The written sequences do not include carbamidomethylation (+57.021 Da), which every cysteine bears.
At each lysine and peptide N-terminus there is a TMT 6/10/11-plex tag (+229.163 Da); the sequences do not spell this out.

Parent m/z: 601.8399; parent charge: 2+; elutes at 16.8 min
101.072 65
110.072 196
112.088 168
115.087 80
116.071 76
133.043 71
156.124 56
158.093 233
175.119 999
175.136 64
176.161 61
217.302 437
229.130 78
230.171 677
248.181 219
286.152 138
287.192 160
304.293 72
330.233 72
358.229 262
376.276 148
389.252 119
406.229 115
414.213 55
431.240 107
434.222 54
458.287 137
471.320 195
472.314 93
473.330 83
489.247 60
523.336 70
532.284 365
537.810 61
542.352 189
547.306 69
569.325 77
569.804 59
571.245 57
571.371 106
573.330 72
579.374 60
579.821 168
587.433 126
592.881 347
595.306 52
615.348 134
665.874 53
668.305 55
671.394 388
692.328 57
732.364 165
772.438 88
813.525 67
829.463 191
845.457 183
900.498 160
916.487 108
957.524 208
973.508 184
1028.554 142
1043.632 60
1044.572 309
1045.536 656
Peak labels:
| m/z | ion |
|---|---|
| 175.119 | y1 |
| 431.240 | y5 |
| 532.284 | y6 |
| 732.364 | y8 |
| 845.457 | y9 |
| 916.487 | y10 |
| 287.192 | b1 |
| 358.229 | b2 |
| 542.352 | b4 |
| 671.394 | b5 |
| 772.438 | b6 |
| 829.463 | b7 |
| 900.498 | b8 |
| 957.524 | b9 |
| 1028.554 | b10 |
| 158.093 | y1-17 |
| 229.130 | y2-17 |
| 286.152 | y3-17 |
| 414.213 | y5-17 |
| 330.233 | a2 |
| 112.088 | R-17 immonium |
| 230.171 | cleaved tag |
Matches:
1. GALAETGAGAR, confident, 99%
Theoretical neutral mass: 1201.6618 Da | Cleavages seen: 10 of 10 | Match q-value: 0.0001 | Protein: Small ribosomal subunit protein uS5m (Mrps5, D3ZYT2) | Species: Rattus norvegicus | Observed mass: 1201.665 Da

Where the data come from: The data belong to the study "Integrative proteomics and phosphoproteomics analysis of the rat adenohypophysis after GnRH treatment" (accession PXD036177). Sampled organism(s): Rattus norvegicus. Sample conditions: material: adenohypophysis; multiplexed conditions: negative control and GnRH (gonadorelin) treated. Digest: trypsin. Instrument used: Q Exactive HF. Fragmentation used: HCD.